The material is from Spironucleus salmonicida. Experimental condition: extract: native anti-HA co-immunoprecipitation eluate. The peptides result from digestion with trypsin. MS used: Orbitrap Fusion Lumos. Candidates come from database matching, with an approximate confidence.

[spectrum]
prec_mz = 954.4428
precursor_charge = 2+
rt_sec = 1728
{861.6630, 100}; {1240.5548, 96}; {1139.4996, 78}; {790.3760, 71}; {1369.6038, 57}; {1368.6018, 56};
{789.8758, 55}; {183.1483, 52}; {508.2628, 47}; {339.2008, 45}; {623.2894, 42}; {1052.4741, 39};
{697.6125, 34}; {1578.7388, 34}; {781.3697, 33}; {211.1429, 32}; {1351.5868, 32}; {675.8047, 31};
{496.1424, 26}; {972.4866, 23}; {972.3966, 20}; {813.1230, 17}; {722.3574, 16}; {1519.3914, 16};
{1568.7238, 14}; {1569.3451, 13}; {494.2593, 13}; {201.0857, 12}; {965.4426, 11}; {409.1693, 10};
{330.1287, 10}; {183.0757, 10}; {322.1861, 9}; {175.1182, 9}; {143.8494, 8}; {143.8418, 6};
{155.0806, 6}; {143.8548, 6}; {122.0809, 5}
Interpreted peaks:
1240.5548 y10
1139.4996 y9
790.3760 y13^2 13C
1369.6038 y11 13C
1368.6018 y11
789.8758 y13^2
183.1483 PI-CO internal
508.2628 y3
339.2008 PIQ internal
623.2894 y4
1052.4741 y8
1578.7388 y13
781.3697 y13-NH3^2
211.1429 PI internal
1351.5868 y11-NH3
675.8047 y11-H2O^2
722.3574 y5
201.0857 b2
965.4426 y7
409.1693 b4-H2O
330.1287 b3
183.0757 b2-H2O
322.1861 y2
175.1182 y1
Peptide candidates:
#1 EAEPIQTSSNEVDWFR	very strong
Modified residues: none | Chemical formula: C83H122N22O30 | Matched intensity: 74% | Protein's organism: Spironucleus salmonicida | Residues the ladder does not order: E1-A2, P4-I5, N10-E11